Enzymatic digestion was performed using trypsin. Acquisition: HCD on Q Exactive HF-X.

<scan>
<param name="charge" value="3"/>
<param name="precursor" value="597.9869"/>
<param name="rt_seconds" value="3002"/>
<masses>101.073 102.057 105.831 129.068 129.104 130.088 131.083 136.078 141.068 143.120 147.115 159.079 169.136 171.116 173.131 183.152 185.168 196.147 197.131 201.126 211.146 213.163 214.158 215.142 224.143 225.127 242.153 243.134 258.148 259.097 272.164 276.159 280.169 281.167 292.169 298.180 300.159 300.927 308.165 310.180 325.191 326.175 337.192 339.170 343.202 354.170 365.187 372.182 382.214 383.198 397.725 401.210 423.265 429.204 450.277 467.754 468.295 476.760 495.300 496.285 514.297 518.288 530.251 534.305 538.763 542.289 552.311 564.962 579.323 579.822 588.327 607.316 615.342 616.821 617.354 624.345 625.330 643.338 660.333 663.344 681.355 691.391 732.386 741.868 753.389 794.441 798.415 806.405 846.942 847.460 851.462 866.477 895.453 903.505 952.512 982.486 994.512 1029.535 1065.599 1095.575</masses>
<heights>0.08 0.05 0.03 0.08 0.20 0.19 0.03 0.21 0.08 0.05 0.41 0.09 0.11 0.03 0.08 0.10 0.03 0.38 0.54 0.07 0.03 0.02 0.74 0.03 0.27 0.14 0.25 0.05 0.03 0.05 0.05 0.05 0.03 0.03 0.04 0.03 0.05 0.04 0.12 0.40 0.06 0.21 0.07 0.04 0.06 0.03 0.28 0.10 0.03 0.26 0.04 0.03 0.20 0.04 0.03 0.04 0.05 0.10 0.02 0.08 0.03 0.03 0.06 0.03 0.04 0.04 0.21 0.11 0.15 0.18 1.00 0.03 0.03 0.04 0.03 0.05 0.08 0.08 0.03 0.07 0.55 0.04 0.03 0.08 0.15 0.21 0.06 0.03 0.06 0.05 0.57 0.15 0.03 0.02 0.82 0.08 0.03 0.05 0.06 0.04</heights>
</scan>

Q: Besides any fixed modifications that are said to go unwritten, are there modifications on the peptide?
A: No, none.

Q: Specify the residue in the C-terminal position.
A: Residue: lysine (K).

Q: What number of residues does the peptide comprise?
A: Residues: 15.

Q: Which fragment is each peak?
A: 147.115 is y1 +K, 276.159 is y2 +E, 518.288 is y4 +LE, 617.354 is y5 +V, 732.386 is y6 +D, 895.453 is y7 +Y, 982.486 is y8 +S, 1095.575 is y9 +L, 616.821 is y10++ +H, 660.333 is y11++ +S, 741.868 is y12++ +Y, 798.415 is y13++ +I, 846.942 is y14++ +P, 564.962 is y14+++, 197.131 is b2 +VP, 129.104 is y1-H2O, 130.088 is y1-NH3, 258.148 is y2-H2O, 169.136 is a2, 102.057 is immonium E, 136.078 is immonium Y

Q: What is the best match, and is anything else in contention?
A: VPIYSHLSYDVLEEK
Match confidence: 0.99
Competing matches: none in contention
Probable second peptide in the scan: QLTGLEELYK (2+), giving 242.153 is b2, 310.180 is y2, 343.202 is b3, 423.265 is y3, 552.311 is y4, 681.355 is y5, 794.441 is y6, 851.462 is y7, 952.512 is y8, 1065.599 is y9